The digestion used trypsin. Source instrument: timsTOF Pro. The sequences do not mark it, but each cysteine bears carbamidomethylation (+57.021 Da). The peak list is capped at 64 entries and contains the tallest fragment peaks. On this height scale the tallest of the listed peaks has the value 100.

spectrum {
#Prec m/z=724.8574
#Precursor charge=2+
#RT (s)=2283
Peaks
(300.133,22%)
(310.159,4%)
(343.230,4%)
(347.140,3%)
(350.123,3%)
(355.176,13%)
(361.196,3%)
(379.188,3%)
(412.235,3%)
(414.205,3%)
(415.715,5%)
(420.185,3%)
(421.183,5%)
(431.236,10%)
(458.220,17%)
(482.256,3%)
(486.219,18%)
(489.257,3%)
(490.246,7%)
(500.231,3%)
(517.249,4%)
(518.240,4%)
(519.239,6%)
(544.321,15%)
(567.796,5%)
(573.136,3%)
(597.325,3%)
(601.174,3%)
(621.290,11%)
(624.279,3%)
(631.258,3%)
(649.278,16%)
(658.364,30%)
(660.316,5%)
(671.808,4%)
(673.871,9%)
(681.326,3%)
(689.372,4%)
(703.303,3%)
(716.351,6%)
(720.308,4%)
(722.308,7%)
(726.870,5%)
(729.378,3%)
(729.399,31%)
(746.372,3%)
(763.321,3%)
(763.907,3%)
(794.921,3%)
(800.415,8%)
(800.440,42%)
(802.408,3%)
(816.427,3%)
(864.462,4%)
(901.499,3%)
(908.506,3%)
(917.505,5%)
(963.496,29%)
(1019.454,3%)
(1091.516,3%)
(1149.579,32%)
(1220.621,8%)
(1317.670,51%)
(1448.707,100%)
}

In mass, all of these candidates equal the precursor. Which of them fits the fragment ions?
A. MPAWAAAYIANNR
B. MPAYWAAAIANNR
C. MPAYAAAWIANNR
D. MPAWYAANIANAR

Option: D; peptide: MPAWYAANIANAR.

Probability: 0.99
Fragment ions: b3 (300.133); int(PAW) (355.176); y4-NH3 (414.205); int(YAAN) (420.185); y4 (431.236); a4 (458.220); y9^2 (482.256); b4 (486.219); int(PAWY) (518.240); y5 (544.321); a5 (621.290); b5-H2O (631.258); b5 (649.278); y6 (658.364); int(PAWYAA) (660.316); prec-NH3^2 (716.351); b6 (720.308); y7 (729.399); y8 (800.440); y9 (963.496); y10 (1149.579); y11 (1220.621); y12 (1317.670); prec (1448.707)